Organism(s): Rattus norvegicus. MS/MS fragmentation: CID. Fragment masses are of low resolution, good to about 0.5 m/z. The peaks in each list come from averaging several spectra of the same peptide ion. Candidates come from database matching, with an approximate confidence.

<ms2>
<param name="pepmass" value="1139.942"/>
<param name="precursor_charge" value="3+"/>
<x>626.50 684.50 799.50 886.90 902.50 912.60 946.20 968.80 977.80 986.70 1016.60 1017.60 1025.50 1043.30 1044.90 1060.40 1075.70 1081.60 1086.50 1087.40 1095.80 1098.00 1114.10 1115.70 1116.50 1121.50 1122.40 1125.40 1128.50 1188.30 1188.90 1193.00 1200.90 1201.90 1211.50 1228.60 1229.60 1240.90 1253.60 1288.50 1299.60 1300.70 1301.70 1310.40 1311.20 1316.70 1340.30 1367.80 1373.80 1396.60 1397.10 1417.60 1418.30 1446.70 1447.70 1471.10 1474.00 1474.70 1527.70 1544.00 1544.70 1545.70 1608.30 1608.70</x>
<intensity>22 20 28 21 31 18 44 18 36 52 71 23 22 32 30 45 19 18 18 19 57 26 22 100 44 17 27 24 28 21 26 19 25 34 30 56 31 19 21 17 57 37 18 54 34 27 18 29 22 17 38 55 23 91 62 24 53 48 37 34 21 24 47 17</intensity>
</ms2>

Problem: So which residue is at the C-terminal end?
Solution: K (lysine).

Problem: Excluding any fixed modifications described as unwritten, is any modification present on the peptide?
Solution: Nope.

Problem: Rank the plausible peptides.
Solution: GTQGKIVDLMKQLDEDTVFALVNYIFFKGK
Confidence: 0.99
Other possibilities: none in contention

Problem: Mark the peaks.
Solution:
- 1446.70: y12+
- 1016.60: y8+
- 1447.70: y12+ isotope
- 1095.80: b20++
- 1299.60: y11+ or b12+
- 1228.60: y10+
- 1417.60: y24++
- 1310.40: y22++
- 1474.00: y25++
- 986.70: b18++
- 1608.30: b28++
- 1060.40: b19++ or y18++
- 946.20: y16++
- 1397.10: b25++
- 1527.70: b14+
- 1201.90: b22++
- 1544.00: b27++
- 1229.60: y10+ isotope
- 902.50: y7+
- 1367.80: y23++
- 1545.70: y13+
- 1017.60: y8+ isotope
- 1025.50: b10-H2O+ or y26+++
- 1253.60: y21++
- 1188.30: y20++
- 886.90: b16++
- 1193.00: b22-NH3++ or b22-H2O++
- 1087.40: y28+++ or b20-NH3++
- 1340.30: b24++
- 1086.50: b20-H2O++

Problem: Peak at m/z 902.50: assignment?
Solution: The peak at m/z 902.50 is y7+: the last 7 residues (YIFFKGK), charge 1+.